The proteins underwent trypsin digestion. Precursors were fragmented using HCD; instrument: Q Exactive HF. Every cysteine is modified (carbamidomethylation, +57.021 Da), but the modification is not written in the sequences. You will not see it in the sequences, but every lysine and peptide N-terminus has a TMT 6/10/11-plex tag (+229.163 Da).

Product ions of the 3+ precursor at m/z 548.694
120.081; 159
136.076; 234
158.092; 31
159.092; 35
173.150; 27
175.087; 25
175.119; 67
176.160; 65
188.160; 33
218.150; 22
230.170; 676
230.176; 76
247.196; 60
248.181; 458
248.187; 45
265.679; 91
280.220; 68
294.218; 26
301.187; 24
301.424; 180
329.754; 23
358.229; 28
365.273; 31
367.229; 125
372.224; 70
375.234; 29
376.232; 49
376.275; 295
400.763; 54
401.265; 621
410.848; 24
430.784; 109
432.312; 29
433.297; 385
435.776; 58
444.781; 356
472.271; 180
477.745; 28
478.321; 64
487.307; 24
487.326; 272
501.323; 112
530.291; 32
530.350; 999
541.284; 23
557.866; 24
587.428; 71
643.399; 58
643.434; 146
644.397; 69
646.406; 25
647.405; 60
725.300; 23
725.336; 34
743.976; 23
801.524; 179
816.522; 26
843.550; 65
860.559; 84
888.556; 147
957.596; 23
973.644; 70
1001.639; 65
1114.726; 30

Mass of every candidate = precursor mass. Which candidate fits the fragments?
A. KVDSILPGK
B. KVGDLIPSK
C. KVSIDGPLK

Option A.

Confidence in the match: secure, 99%
Fragment ions: y1+ 376.275; y2+ 433.297; y3+ 530.350; y3++ 265.679; y4+ 643.434; y6+ 843.550; b1+ 587.428; b1++ 294.218; b3+ 801.524; b3++ 401.265; b4+ 888.556; b4++ 444.781; b5+ 1001.639; b5++ 501.323; b6+ 1114.726; b6++ 557.866; b4-H2O++ 435.776; a4+ 860.559; a5+ 973.644; tag ion 230.170